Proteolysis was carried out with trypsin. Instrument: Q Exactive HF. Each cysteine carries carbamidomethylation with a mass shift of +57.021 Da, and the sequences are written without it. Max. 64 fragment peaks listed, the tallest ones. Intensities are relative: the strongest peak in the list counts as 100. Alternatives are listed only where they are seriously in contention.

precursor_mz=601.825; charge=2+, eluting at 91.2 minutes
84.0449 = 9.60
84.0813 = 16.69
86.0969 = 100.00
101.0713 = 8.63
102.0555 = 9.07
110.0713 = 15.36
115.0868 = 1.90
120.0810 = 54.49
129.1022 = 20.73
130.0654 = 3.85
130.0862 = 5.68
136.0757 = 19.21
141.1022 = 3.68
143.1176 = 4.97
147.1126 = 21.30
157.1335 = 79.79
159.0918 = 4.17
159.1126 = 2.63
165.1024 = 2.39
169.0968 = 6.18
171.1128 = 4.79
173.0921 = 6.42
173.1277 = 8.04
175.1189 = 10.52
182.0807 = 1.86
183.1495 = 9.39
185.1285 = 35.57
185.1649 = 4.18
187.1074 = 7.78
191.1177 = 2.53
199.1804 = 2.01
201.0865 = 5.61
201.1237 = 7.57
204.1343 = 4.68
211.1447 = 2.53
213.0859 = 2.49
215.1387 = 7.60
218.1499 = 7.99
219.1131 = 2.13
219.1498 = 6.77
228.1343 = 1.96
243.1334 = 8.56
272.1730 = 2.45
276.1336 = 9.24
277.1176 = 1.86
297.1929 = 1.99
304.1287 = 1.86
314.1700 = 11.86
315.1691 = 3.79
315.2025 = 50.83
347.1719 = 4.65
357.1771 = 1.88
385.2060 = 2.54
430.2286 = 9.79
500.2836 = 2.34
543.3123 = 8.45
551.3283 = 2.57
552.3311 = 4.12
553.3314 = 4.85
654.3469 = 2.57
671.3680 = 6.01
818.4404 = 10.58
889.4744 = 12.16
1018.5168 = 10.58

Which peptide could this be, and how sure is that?
ALEAFQLDPAK (prob. 99%)

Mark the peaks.
84.0449 [immonium E-H2O], 84.0813 [immonium K-NH3], 86.0969 [immonium L/I], 101.0713 [immonium Q], 102.0555 [immonium E], 120.0810 [immonium F], 129.1022 [y1-H2O], 130.0862 [y1-NH3], 141.1022 [internal-PA-CO], 147.1126 [y1], 157.1335 [a2], 169.0968 [internal-PA], 173.0921 [internal-EA-CO], 185.1285 [b2], 191.1177 [internal-AF-CO], 201.0865 [internal-EA], 201.1237 [y2-NH3], 213.0859 [internal-DP], 215.1387 [internal-LE-CO], 218.1499 [y2], 219.1131 [internal-AF], 243.1334 [internal-LE], 276.1336 [internal-FQ], 297.1929 [y3-H2O], 314.1700 [b3], 315.2025 [y3], 347.1719 [internal-AFQ], 357.1771 [internal-QLD], 385.2060 [b4], 430.2286 [y4], 543.3123 [y5], 654.3469 [y6-NH3], 671.3680 [y6], 818.4404 [y7], 889.4744 [y8], 1018.5168 [y9]

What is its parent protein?
Serine hydroxymethyltransferase (LOC100812952, A0A0R4J574), residues 119 to 129.

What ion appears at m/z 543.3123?
Ion y5 is the peak at m/z 543.3123: the last 5 residues (LDPAK), charge 1+.

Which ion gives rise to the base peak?
m/z 86.0969 is identified as immonium L/I, representing the immonium ion of leucine or isoleucine.

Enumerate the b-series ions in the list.
b2, b3 and b4.